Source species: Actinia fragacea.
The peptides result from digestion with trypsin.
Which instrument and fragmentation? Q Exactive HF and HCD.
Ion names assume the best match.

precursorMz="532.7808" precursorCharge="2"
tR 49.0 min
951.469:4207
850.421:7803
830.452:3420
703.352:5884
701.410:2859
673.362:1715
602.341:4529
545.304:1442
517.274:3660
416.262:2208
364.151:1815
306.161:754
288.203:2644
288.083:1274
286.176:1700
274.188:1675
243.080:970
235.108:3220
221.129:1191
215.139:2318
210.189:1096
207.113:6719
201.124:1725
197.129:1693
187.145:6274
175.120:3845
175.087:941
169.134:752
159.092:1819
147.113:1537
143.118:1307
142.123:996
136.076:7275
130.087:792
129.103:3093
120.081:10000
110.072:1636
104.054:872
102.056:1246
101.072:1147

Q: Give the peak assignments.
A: y1 (175.12) | y2 (274.19) | y4 (517.27) | y5 (703.35) | y6 (850.42) | y7 (951.47) | b2 (215.14) | b2-H2O (197.13) | a2 (187.15) | imm. E (102.06) | imm. F (120.08) | imm. W (159.09)

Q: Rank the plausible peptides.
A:
- ITFWNEVR (prob. 0.99)

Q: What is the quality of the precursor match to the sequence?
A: That is an error of +1.8 ppm, since the calculated m/z is 532.7798.

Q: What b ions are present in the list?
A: b2.

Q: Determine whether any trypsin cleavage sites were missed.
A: None were missed.